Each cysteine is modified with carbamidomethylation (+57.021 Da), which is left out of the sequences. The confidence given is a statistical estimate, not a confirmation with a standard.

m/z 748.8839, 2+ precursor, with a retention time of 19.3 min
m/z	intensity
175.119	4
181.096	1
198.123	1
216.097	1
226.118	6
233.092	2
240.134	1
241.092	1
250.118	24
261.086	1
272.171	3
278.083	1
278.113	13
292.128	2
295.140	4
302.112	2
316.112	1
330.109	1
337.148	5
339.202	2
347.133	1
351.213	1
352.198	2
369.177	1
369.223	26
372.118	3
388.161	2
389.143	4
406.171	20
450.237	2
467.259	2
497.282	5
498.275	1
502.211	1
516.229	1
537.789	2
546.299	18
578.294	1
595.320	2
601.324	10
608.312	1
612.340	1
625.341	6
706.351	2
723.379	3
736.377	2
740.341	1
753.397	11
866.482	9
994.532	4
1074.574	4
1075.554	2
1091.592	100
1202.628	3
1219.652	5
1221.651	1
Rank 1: NYQPQLQQQPPR
Confidence in the match: 0.99
Modifications: none | Mass error: +0.0 ppm | Matched intensity: 85% | Observed mass: 1495.753 Da | Residues whose order the peaks leave open: N1-Y2
Assigned peaks:
* 175.119 = y1
* 198.123 = int(QP-CO)
* 226.118 = int(QP)
* 250.118 = a2
* 261.086 = b2-NH3
* 272.171 = y2
* 278.113 = b2
* 292.128 = int(YQ)
* 339.202 = int(PQL)
* 351.213 = y3-H2O
* 352.198 = y3-NH3
* 369.223 = y3
* 388.161 = b3-H2O
* 389.143 = b3-NH3
* 406.171 = b3
* 467.259 = int(QPQL)
* 497.282 = y4
* 537.789 = y9-NH3²⁺
* 546.299 = y9²⁺
* 595.320 = int(PQLQQ)
* 608.312 = y5-NH3
* 625.341 = y5
* 723.379 = int(PQLQQQ)
* 736.377 = y6-NH3
* 753.397 = y6
* 866.482 = y7
* 994.532 = y8
* 1074.574 = y9-NH3
* 1091.592 = y9
* 1202.628 = y10-NH3
* 1219.652 = y10

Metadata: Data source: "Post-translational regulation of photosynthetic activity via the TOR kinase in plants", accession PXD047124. The sample analysed here came from Nicotiana benthamiana. Protein digestion was performed with trypsin. The mass spectrometer used was Q Exactive, with HCD as the fragmentation method.